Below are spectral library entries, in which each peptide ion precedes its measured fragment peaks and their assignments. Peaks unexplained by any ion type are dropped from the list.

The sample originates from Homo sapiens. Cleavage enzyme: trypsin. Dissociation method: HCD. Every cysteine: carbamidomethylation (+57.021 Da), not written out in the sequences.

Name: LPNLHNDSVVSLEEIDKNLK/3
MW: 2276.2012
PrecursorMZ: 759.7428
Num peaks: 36
173.129 27 internal-SL-CO
201.123 34 internal-SL
212.103 24 internal-PN
228.134 42 internal-NL
260.196 37 y(2)
325.186 38 b(3)
374.239 35 y(3)
446.217 38 b(8)^2
495.757 39 b(9)^2
502.336 57 y(4)
575.326 24 b(5)
579.797 43 b(11)-H2O^2
594.825 28 y(10)^2
595.328 31 y(10)^2+i
617.360 50 y(5)
722.047 69 y(19)^3
730.455 58 y(6)
754.070 30 p-NH3^3
859.501 70 y(7)
873.425 28 b(8)-H2O
891.431 38 b(8)
920.474 44 y(16)^2
920.975 64 y(16)^2+i
970.508 29 y(8)-H2O
972.498 31 b(9)-H2O
973.478 27 b(9)-NH3
988.531 100 y(8)
990.501 91 b(9)
1082.563 25 y(19)^2
1089.569 55 b(10)
1101.614 30 y(9)
1102.608 31 y(9)+i
1158.594 32 b(11)-H2O
1176.612 41 b(11)
1188.650 91 y(10)
1287.719 33 y(11)
Posterior probability: 99%